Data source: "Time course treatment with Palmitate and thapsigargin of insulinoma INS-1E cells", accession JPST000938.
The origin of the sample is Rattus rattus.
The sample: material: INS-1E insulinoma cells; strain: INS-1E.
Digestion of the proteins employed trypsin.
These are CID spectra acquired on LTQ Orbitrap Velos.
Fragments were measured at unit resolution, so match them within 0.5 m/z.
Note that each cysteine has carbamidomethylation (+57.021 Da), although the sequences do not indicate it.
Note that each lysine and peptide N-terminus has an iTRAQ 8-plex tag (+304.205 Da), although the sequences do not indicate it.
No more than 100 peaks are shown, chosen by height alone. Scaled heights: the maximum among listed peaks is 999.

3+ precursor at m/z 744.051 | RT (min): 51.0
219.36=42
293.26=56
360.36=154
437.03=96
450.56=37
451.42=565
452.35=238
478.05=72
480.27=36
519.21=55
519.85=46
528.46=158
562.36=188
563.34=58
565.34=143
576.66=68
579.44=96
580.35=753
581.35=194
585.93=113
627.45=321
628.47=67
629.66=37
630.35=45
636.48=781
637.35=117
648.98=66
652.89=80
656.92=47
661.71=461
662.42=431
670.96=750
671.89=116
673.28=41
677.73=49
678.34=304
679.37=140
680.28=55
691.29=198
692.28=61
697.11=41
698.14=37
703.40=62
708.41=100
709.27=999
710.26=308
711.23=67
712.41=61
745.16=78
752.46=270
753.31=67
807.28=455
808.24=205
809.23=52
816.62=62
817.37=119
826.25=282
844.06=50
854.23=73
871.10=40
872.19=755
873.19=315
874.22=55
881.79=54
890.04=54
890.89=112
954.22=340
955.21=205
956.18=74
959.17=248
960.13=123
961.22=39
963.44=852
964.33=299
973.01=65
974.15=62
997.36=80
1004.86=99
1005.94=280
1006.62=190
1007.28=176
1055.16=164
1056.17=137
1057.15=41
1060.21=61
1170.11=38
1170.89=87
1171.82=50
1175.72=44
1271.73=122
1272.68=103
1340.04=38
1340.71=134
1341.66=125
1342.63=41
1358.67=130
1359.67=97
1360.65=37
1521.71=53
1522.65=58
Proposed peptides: {"M[Oxidation]LLEFTDTSYEEK": "99%"}
Elemental formula: C85[13C]14H156N20[15N]2O33S
Share of listed intensity explained: 61%
Cleavages seen: 12 of 12
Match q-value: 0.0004
Observed mass: 2229.131 Da
Fragment assignments:
m/z 451.42: y1
m/z 580.35: y2
m/z 709.27: y3
m/z 872.19: y4
m/z 959.17: y5
m/z 480.27: y5++
m/z 890.04: y12++
m/z 565.34: b2
m/z 678.34: b3
m/z 807.28: b4
m/z 954.22: b5
m/z 528.46: b6++
m/z 585.93: b7++
m/z 1271.73: b8
m/z 636.48: b8++
m/z 1358.67: b9
m/z 1521.71: b10
m/z 826.25: b11++
m/z 890.89: b12++
m/z 562.36: y2-H2O
m/z 691.29: y3-H2O
m/z 854.23: y4-H2O
m/z 519.21: b6-H2O++
m/z 627.45: b8-H2O++
m/z 670.96: b9-H2O++
m/z 752.46: b10-H2O++
m/z 452.35: y1 iso1
m/z 563.34: y2-H2O iso1
m/z 581.35: y2 iso1
m/z 679.37: b3 iso1
m/z 710.26: y3 iso1
m/z 808.24: b4 iso1
m/z 873.19: y4 iso1
m/z 955.21: b5 iso1
m/z 960.13: y5 iso1
m/z 1272.68: b8 iso1
m/z 1359.67: b9 iso1
m/z 1522.65: b10 iso1